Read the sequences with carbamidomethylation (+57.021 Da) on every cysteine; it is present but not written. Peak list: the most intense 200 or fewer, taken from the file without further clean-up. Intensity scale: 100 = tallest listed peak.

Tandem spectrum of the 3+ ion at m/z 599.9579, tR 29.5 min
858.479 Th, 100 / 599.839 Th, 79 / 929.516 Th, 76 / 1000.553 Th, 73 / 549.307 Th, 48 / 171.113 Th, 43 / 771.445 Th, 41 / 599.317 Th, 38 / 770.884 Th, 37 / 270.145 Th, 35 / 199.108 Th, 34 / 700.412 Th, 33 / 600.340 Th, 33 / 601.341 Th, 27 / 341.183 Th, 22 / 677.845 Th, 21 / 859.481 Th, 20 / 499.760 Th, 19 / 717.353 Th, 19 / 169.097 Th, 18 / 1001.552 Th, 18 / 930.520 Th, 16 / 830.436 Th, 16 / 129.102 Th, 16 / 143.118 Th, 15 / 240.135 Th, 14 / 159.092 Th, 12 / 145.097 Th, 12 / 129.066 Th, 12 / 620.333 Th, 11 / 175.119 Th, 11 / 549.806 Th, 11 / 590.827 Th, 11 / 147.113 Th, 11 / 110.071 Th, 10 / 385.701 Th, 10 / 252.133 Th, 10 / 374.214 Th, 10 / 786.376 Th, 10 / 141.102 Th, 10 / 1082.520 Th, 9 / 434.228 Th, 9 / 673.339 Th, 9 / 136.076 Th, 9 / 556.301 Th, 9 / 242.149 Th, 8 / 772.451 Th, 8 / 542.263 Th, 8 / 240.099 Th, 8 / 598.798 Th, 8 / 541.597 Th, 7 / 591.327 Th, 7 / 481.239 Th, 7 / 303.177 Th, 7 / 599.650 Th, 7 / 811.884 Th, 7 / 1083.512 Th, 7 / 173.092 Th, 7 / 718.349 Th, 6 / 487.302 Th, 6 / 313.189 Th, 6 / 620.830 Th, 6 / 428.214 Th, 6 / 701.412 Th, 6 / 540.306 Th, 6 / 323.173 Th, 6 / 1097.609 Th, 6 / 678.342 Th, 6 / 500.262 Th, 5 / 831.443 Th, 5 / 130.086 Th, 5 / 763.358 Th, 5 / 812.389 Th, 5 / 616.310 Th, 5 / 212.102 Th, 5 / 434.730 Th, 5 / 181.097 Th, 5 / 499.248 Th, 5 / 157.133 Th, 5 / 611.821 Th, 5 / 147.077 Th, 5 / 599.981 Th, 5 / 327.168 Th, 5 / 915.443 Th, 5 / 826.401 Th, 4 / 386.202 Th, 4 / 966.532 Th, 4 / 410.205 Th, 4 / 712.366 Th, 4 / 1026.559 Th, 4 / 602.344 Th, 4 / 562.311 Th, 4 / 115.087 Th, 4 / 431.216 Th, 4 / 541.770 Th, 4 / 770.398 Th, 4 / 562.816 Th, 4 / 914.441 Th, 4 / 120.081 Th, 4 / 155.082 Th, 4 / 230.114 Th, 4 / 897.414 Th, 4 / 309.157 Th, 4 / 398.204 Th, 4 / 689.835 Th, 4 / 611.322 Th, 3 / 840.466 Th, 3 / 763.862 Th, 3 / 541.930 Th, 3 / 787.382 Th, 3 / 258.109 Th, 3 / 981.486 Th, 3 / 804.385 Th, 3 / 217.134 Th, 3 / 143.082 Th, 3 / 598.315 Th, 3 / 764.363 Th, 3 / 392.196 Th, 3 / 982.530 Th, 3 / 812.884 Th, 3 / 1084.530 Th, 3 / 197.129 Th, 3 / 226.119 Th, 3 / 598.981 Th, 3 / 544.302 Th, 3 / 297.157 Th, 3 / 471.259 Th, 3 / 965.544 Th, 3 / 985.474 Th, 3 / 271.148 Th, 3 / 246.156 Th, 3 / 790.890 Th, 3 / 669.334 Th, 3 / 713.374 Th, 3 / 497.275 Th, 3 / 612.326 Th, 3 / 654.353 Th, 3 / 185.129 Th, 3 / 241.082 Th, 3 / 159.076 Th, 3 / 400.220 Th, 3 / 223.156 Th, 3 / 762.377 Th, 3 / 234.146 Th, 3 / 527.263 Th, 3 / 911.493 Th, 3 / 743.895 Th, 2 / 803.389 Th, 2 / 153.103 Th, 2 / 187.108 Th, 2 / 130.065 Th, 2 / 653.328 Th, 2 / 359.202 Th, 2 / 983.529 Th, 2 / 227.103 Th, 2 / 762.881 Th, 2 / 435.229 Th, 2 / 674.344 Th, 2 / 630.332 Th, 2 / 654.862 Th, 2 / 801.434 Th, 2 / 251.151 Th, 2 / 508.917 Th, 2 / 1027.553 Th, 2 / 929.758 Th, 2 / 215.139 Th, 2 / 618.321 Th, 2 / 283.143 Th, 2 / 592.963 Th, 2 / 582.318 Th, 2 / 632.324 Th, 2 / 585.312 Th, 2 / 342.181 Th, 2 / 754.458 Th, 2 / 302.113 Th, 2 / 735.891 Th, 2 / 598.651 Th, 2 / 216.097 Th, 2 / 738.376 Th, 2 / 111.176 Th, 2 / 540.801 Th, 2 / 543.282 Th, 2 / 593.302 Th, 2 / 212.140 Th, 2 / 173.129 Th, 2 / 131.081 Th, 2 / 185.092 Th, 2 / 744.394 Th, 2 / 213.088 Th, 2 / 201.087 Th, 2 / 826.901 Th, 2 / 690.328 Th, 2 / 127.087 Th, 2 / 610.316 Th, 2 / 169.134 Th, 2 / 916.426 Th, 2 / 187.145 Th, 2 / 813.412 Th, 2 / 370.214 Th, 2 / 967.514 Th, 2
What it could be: {"EQWDQLPRDQQQAR": "90%"}
Modifications: none | Calculated monoisotopic mass: 1796.8554 Da | Mass error: -2.0 ppm | Cleavages seen: 11 of 13 | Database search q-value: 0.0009
Peaks accounted for: 159.092: imm W, 175.119: y1, 230.114: a2, 240.099: b2-H2O, 241.082: b2-NH3, 246.156: y2, 258.109: b2, 374.214: y3, 499.760: y8++, 500.262: y8++ iso1, 527.263: b8++, 556.301: y9++, 611.322: y10-H2O++, 611.821: y10-NH3++, 612.326: y10-NH3++ iso1, 620.333: y10++, 620.830: y10++ iso1, 630.332: y5, 669.334: y11-NH3++, 677.845: y11++, 678.342: y11++ iso1, 762.377: y12-NH3++, 762.881: y12-NH3++ iso1, 770.884: y12++, 826.401: y13-NH3++, 826.901: y13-NH3++ iso1, 897.414: b7, 981.486: y8-NH3
Likely also present: TPAASAVNLAGAR (2+, m/z 599.83): 199.108: b2, 270.145: b3, 303.177: y3, 341.183: b4, 428.214: b5, 487.302: y5, 499.248: b6, 601.341: y6, 700.412: y7, 712.366: b8, 771.445: y8, 858.479: y9, 929.516: y10, 1000.553: y11, 1097.609: y12

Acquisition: The study covers Homo sapiens and Mus musculus. Recorded for this sample: strain: C57BL/6; material: cerebellum; genotype: wild type; extract: whole tissue lysate (8 M urea); method: Orbitrap Exploris 480. Peptides were generated by digestion with trypsin. Acquired with HCD fragmentation.